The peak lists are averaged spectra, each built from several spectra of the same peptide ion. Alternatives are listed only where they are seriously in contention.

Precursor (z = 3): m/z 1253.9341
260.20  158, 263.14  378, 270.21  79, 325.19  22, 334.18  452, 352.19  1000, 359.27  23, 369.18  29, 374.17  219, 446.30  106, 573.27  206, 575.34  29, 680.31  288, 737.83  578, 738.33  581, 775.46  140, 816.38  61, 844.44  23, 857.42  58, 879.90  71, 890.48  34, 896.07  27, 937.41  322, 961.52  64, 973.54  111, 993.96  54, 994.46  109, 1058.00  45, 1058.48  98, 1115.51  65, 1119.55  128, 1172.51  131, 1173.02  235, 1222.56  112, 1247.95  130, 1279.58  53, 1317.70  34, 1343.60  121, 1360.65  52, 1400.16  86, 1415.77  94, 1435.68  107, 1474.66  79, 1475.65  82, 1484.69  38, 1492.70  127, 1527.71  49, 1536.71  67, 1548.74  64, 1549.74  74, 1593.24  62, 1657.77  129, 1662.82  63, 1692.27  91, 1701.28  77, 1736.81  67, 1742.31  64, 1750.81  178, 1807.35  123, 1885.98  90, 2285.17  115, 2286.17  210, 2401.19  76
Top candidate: MFNRPNRNDVDDGVQDIQN(deam)DVNQLADSLESVLK 0.98
Calculated monoisotopic mass: 3758.7806 Da; Share of listed intensity explained: 61%; Backbone bonds with an ion: 21 of 32; From protein: Uncharacterized protein YgaM (ygaM, P0ADQ7); Position in protein: 1-33
Peak annotations:
  738.33 b12²⁺ isotope
  737.83 b12²⁺
  937.41 b16²⁺
  680.31 b11²⁺
  1173.02 b20²⁺
  2286.17 y21
  573.27 b9²⁺
  1750.81 b31²⁺
  260.20 y2
  775.46 y7
  1247.95 p-H2O³⁺
  1657.77 b29²⁺
  1807.35 b32²⁺
  1343.60 b23²⁺
  1222.56 b21²⁺
  994.46 b17²⁺ isotope
  1435.68 b25²⁺
  446.30 y4
  1058.48 b18²⁺ isotope
  1415.77 y13
  1692.27 b30-H2O²⁺
  1400.16 b24²⁺
  1475.65 b12 isotope
  1474.66 b12
  1701.28 b30²⁺
  2401.19 y22
  879.90 b15²⁺
  1536.71 b27²⁺
  1115.51 b19²⁺
  961.52 y9
  1548.74 y28-H2O²⁺
  1742.31 b31-NH3²⁺
  1593.24 b28²⁺
  993.96 b17²⁺
  1279.58 b22²⁺
  1527.71 b27-H2O²⁺
  1058.00 b18²⁺
  1484.69 b26-NH3²⁺
  890.48 y8
  575.34 y5
  359.27 y3

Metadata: The sample originates from Escherichia coli. The experiment used HCD for fragmentation.